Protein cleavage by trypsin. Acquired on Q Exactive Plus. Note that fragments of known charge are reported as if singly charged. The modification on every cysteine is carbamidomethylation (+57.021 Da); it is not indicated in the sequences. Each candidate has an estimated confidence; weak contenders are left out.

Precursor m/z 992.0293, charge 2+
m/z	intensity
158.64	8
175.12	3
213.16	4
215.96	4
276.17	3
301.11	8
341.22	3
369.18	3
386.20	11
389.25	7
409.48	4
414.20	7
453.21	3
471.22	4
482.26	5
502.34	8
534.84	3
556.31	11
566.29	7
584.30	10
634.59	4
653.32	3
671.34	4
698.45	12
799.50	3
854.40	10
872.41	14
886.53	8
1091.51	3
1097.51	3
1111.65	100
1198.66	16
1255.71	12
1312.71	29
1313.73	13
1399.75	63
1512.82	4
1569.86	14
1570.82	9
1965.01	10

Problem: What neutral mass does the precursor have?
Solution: Taking the proton mass 1.00728 off the m/z and then multiplying by 2 gives 1982.044 Da.

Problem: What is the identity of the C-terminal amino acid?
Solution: The residue is arginine (R).

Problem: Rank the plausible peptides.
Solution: DGAGLGLSGGSPGASTPVLLTR - very strong

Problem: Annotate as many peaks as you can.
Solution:
y1 175.12
internal VL 213.16
y2 276.17
b4 301.11
internal GLGL 341.22
a5 386.20
y3 389.25
b5 414.20
b6-H2O 453.21
b6 471.22
y4 502.34
b7-H2O 566.29
b7 584.30
b8-H2O 653.32
b8 671.34
y6 698.45
y7 799.50
b11-H2O 854.40
b11 872.41
y8 886.53
b14 1097.51
y11 1111.65
y12 1198.66
y13 1255.71
y14 1312.71
y15 1399.75
y16 1512.82
y17 1569.86

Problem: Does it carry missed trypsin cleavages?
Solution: No missed cleavages.

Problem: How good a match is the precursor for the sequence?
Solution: Expected m/z 992.0289; deviation +0.4 ppm.